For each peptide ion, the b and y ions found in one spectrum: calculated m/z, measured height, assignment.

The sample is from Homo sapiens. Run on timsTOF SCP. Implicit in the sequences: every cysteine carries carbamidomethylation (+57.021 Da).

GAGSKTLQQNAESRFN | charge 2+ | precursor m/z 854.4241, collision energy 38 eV
* 401.214=1000 (b5)
* 523.262=753 (y4)
* 615.346=596 (b7)
* 652.305=382 (y5)
* 723.342=461 (y6)
* 743.405=584 (b8)
* 965.444=416 (y8)
* 1056.543=348 (b11)

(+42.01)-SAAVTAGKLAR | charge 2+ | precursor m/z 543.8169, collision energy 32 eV
* 201.087=153 (b2)
* 246.156=120 (y2)
* 272.124=1000 (b3)
* 359.240=130 (y3)
* 371.193=320 (b4)
* 472.240=232 (b5)
* 487.335=224 (y4)
* 544.357=764 (y5)
* 615.394=342 (y6)
* 716.441=892 (y7)
* 815.510=346 (y8)
* 841.478=20 (b9)
* 886.547=145 (y9)
* 957.584=81 (y10)

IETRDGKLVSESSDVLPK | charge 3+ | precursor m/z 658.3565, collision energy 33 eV
* 244.166=993 (y2)
* 357.250=218 (y3)
* 400.717=571 (b7(2+))
* 456.318=421 (y4)
* 457.259=631 (b8(2+))
* 500.283=459 (b4)
* 506.793=286 (b9(2+))
* 530.780=496 (y10(2+))
* 550.309=278 (b10(2+))
* 571.345=278 (y5)
* 614.830=83 (b11(2+))
* 615.310=173 (b5)
* 658.346=684 (b12(2+))
* 658.377=669 (y6)
* 672.331=158 (b6)
* 701.862=1000 (b13(2+))
* 737.393=594 (y14(2+))
* 745.409=542 (y7)
* 759.376=782 (b14(2+))
* 800.426=602 (b7)
* 808.910=421 (b15(2+))
* 865.452=474 (b16(2+))
* 865.968=353 (y16(2+))
* 874.452=263 (y8)
* 913.510=376 (b8)
* 930.489=451 (y17(2+))
* 961.484=346 (y9)
* 1012.579=301 (b9)
* 1060.552=203 (y10)
* 1228.653=180 (b11)

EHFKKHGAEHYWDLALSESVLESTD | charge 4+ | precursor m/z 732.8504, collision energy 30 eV
* 235.092=637 (y2)
* 267.109=264 (b2)
* 322.124=703 (y3)
* 404.217=725 (b6(2+))
* 414.177=571 (b3)
* 451.167=615 (y4)
* 564.251=758 (y5)
* 601.297=857 (b10(2+))
* 663.320=352 (y6)
* 670.367=549 (b5)
* 750.352=725 (y7)
* 833.381=835 (b13(2+))
* 879.394=736 (y8)
* 889.924=439 (b14(2+))
* 925.442=406 (b15(2+))
* 966.426=110 (y9)
* 981.984=692 (b16(2+))
* 1025.500=1000 (b17(2+))
* 1079.510=626 (y10)
* 1133.537=626 (b19(2+))
* 1183.072=253 (b20(2+))

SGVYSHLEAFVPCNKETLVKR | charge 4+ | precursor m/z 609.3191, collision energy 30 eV
* 244.129=163 (b3)
* 303.214=698 (y2)
* 316.145=279 (b6(2+))
* 402.282=628 (y3)
* 407.193=783 (b4)
* 472.727=473 (b9(2+))
* 515.366=194 (y4)
* 574.316=550 (y9(2+))
* 595.796=279 (b11(2+))
* 616.414=264 (y5)
* 622.843=1000 (y10(2+))
* 631.283=78 (b6)
* 744.367=333 (b7)
* 745.457=217 (y6)
* 845.406=372 (b15(2+))
* 845.951=333 (y14(2+))
* 873.410=70 (b8)
* 873.552=202 (y7)
* 902.493=225 (y15(2+))
* 944.447=636 (b9)
* 987.595=457 (y8)
* 1091.516=85 (b10)
* 1244.678=349 (y10)

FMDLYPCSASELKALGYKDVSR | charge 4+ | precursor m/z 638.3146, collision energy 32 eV
* 279.116=822 (b2)
* 302.674=659 (y5(2+))
* 361.219=504 (y3)
* 394.143=1000 (b3)
* 469.259=450 (y8(2+))
* 476.246=566 (y4)
* 504.777=582 (y9(2+))
* 507.227=326 (b4)
* 568.825=736 (y10(2+))
* 604.341=768 (y5)
* 625.367=442 (y11(2+))
* 689.888=419 (y12(2+))
* 733.404=349 (y13(2+))
* 767.405=318 (y6)
* 768.923=357 (y14(2+))
* 812.439=520 (y15(2+))
* 824.426=233 (y7)
* 937.510=450 (y8)
* 940.980=760 (y17(2+))
* 1008.547=442 (y9)
* 1022.512=558 (y18(2+))
* 1095.516=171 (b19(2+))
* 1136.568=574 (y20(2+))
* 1136.642=295 (y10)

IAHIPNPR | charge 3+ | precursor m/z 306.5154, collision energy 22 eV
* 272.172=418 (y2)
* 322.187=607 (b3)
* 386.215=696 (y3)
* 435.271=1000 (b4)
* 596.352=544 (y5)

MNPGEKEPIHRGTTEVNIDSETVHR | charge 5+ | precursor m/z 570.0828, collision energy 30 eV
* 246.091=500 (b2)
* 312.178=158 (y2)
* 364.688=350 (y6(2+))
* 411.246=167 (y3)
* 512.294=367 (y4)
* 529.208=183 (b5)
* 641.337=83 (y5)
* 728.369=717 (y6)
* 774.883=525 (b14(2+))
* 843.396=1000 (y7)
* 945.960=683 (b17(2+))
* 956.480=433 (y8)

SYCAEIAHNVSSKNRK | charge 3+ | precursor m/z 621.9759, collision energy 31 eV
* 251.103=446 (b2)
* 303.214=305 (y2)
* 409.746=219 (y7(2+))
* 411.133=292 (b3)
* 417.257=193 (y3)
* 466.767=240 (y8(2+))
* 535.297=678 (y9(2+))
* 545.352=163 (y4)
* 570.815=429 (y10(2+))
* 611.213=197 (b5)
* 627.357=262 (y11(2+))
* 632.384=240 (y5)
* 691.879=511 (y12(2+))
* 719.416=172 (y6)
* 727.397=695 (y13(2+))
* 807.412=1000 (y14(2+))
* 818.484=215 (y7)
* 932.527=258 (y8)
* 1069.586=167 (y9)
* 1140.623=193 (y10)

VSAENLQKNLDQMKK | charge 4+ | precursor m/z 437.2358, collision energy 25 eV
* 275.208=454 (y2)
* 381.713=326 (y6(2+))
* 387.187=376 (b4)
* 406.248=199 (y3)
* 438.734=496 (y7(2+))
* 502.781=390 (y8(2+))
* 534.307=64 (y4)
* 623.353=340 (y10(2+))
* 649.334=745 (y5)
* 680.374=1000 (y11(2+))
* 744.896=397 (y12(2+))
* 876.461=312 (y7)

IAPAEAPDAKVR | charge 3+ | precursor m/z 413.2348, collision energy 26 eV
* 274.187=435 (y2)
* 343.203=510 (y6(2+))
* 378.722=476 (y7(2+))
* 402.282=455 (y3)
* 473.319=462 (y4)
* 478.762=834 (y9(2+))
* 527.288=386 (y10(2+))
* 588.346=179 (y5)
* 685.399=400 (y6)
* 756.436=1000 (y7)
* 885.479=214 (y8)
* 956.516=276 (y9)